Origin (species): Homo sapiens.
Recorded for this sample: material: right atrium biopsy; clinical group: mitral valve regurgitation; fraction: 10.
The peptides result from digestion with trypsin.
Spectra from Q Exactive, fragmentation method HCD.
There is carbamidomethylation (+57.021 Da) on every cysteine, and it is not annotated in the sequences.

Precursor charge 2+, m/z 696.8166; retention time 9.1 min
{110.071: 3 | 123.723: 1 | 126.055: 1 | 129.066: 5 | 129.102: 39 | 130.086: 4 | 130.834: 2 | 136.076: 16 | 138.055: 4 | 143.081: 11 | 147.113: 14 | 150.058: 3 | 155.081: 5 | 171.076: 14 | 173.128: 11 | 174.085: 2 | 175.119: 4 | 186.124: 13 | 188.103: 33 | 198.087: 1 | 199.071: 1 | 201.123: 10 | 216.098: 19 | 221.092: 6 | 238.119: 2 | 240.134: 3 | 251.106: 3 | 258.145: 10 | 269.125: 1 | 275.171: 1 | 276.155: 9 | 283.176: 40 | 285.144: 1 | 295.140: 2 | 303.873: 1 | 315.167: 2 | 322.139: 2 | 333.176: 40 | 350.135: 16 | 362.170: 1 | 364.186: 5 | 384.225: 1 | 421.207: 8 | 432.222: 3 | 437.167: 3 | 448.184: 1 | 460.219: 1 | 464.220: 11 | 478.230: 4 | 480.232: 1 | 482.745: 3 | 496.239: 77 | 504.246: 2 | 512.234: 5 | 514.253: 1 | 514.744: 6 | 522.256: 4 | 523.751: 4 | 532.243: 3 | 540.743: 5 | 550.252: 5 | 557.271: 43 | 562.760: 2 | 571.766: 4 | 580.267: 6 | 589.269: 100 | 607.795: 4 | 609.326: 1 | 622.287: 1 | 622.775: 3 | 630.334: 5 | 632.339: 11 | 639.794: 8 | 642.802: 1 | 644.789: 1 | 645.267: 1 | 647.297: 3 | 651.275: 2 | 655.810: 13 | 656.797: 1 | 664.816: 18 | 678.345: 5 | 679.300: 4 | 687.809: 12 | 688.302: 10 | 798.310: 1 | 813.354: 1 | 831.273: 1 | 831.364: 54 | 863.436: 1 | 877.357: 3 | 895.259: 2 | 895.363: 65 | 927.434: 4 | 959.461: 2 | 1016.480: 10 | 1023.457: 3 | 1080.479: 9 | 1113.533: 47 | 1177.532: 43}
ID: NTPGKPM(ox)REDTM
Probability correct: 0.99
Mods: oxidation on M7
Elemental formula: C55H93N17O21S2
Error: +0.9 ppm
Share of listed intensity explained: 56%
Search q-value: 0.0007
Taxon: Homo sapiens
Precursor neutral mass: 1391.619 Da
Fragment matches: 150.06 [y1+], 188.10 [a2+], 198.09 [b2-H2O+], 199.07 [b2-NH3+], 216.10 [b2+], 251.11 [y2+], 283.18 [int PGK], 295.14 [b3-H2O+], 384.23 [int TPGK], 448.18 [y7++], 480.23 [y8-CH4SO++], 512.23 [y8++], 514.25 [b9++], 540.74 [y9++], 557.27 [y10-CH4SO++], 562.76 [b10-H2O++], 571.77 [b10++], 580.27 [y10-H2O++], 589.27 [y10++], 607.80 [y11-CH4SO++], 622.29 [b11++], 639.79 [y11++], 645.27 [int PM(ox)RED], 651.28 [y5+], 664.82 [p-CH4SO++], 687.81 [p-H2O++], 688.30 [p-NH3++], 798.31 [y6+], 831.36 [y7-CH4SO+], 877.36 [y7-H2O+], 895.36 [y7+], 959.46 [y8-CH4SO+], 1016.48 [y9-CH4SO+], 1023.46 [y8+], 1080.48 [y9+], 1113.53 [y10-CH4SO+], 1177.53 [y10+]